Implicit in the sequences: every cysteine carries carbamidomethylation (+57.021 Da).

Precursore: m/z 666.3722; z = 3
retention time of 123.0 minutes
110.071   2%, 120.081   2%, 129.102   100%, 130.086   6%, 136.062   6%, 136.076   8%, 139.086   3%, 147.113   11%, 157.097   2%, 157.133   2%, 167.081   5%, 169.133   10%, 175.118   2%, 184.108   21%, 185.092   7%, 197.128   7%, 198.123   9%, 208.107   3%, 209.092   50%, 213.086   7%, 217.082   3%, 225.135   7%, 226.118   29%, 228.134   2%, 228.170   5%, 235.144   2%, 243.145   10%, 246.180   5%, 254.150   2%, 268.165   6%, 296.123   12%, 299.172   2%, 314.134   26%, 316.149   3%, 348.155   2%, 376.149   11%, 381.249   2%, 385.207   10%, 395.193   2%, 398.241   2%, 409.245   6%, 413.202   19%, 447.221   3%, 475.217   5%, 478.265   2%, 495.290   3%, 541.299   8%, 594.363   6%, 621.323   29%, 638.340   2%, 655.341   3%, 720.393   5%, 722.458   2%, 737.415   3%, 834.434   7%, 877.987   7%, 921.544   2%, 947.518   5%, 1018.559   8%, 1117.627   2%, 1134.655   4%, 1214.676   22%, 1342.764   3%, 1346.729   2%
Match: NKPSEVKPVALNVPDYVK (prob. 99%)
Modifications: none; Chemical formula: C91H149N23O27; Protein match: Phosphoenolpyruvate carboxykinase [GTP] (pckG, Q7WJQ9); Protein positions: 2-19; Taxon: Bordetella bronchiseptica
Matched peaks:
* 129.102 = y1-H2O
* 130.086 = y1-NH3
* 136.076 = Y immonium
* 147.113 = y1
* 225.135 = b2-H2O
* 226.118 = b2-NH3
* 228.170 = y2-H2O
* 243.145 = b2
* 246.180 = y2
* 268.165 = int. PVA
* 296.123 = int. PSE-H2O
* 299.172 = int. ALN
* 314.134 = int. PSE
* 316.149 = int. SEV
* 376.149 = int. PDY
* 381.249 = int. PVAL
* 398.241 = int. VALN
* 409.245 = y3
* 413.202 = int. PSEV
* 475.217 = int. VPDY
* 495.290 = int. PVALN
* 541.299 = int. PSEVK
* 594.363 = int. PVALNV
* 621.323 = y5
* 655.341 = b6
* 720.393 = y6
* 834.434 = y7
* 877.987 = y16^2+
* 947.518 = y8
* 1018.559 = y9
* 1117.627 = y10
* 1214.676 = y11
* 1342.764 = y12

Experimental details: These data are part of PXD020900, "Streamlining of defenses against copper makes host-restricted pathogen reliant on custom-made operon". The sample derives from Bordetella bronchiseptica. Recorded for this sample: material: cells; medium: Stainer-Scholte medium. Proteins were digested with trypsin. Acquired on Q Exactive.